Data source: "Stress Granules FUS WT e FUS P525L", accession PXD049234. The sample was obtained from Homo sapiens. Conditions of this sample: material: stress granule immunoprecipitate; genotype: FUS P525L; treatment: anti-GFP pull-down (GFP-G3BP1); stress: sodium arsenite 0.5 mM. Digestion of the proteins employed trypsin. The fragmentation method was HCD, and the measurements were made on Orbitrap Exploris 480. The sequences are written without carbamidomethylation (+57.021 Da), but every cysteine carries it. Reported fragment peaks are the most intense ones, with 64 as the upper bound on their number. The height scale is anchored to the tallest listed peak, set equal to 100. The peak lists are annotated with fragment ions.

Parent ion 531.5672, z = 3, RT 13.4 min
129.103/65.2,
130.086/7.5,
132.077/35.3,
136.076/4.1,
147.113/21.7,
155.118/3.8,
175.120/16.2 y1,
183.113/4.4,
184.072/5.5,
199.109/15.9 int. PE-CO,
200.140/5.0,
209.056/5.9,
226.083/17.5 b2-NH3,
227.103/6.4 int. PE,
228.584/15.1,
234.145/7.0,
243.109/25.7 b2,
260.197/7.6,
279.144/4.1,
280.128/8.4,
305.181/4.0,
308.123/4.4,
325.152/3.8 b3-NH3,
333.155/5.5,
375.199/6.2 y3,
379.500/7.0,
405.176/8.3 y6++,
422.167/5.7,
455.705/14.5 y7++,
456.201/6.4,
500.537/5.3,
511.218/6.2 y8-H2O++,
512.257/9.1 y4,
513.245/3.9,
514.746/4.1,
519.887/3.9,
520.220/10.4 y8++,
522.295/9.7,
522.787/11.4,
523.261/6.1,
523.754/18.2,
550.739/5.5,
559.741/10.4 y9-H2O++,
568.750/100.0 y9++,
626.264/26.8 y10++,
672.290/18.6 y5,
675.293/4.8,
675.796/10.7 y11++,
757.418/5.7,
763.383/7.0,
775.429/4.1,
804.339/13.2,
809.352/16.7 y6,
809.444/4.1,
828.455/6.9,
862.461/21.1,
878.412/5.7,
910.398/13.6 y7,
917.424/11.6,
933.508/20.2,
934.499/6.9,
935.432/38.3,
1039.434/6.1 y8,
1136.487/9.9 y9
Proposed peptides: {"NQVDPETHCHAER": "99%"}
Formula: C63H97N23O24S
Theoretical neutral mass: 1591.6798 Da
Error: +0.0 ppm
Share of listed intensity explained: 44%
Bond coverage: 10 of 12
Measured neutral mass: 1591.680 Da
Residues the ladder does not order: N1-Q2, A11-E12
Probable co-eluting peptide: KASAQASLASK (2+, m/z 531.30): y1 147.113, b2 200.140, y2 234.145, y3 305.181, b8 757.418, y8 775.429, b9 828.455, y9 862.461, y10 933.508